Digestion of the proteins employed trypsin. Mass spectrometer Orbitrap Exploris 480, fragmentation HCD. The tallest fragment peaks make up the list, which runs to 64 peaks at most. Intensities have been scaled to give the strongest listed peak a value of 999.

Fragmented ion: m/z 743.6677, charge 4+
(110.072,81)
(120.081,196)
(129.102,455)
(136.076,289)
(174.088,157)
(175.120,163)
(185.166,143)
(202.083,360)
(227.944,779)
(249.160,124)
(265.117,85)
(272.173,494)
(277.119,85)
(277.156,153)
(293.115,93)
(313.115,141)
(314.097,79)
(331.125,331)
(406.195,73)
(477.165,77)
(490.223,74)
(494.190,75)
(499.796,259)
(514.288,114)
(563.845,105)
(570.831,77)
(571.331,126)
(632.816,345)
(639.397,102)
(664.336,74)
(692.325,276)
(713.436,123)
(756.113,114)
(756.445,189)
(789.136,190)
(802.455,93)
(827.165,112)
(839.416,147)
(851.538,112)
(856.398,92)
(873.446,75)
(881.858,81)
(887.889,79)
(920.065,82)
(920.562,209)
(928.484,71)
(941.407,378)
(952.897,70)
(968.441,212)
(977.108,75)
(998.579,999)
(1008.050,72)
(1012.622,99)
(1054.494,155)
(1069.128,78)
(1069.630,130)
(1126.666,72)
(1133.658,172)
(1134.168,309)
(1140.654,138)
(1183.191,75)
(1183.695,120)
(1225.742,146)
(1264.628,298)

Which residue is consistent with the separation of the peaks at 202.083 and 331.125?
That is a gap of 129.042, so it matches glutamate (E) (residue mass 129.043).

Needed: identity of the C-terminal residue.
Arginine [R].

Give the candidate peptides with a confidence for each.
{"NSEYLVENALHLHLIVKPVYHTLIR": "99%"}

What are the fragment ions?
110.072 (imm. H), 136.076 (imm. Y), 174.088 (a2+), 175.120 (y1+), 202.083 (b2+), 313.115 (b3-H2O+), 314.097 (b3-NH3+), 331.125 (b3+), 477.165 (b4-NH3+), 494.190 (b4+), 499.796 (y8++), 563.845 (y9++), 639.397 (y5+), 756.113 (y19+++), 756.445 (y19+++ M+1), 789.136 (y20+++), 802.455 (y6+), 851.538 (y14++), 920.065 (y15++), 998.579 (y8+), 1069.128 (y18++), 1069.630 (y18++ M+1), 1126.666 (y9+), 1133.658 (y19++), 1134.168 (y19++ M+1), 1183.191 (y20++), 1183.695 (y20++ M+1), 1225.742 (y10+)
Probably co-isolated: DGKDYIFEVMDC(cam)SM(ox)PLIGEHQAEDR (4+), giving 490.223 (y4+), 692.325 (b6+), 941.407 (y8+), 968.441 (b8+), 1054.494 (y9+), 1264.628 (y11+)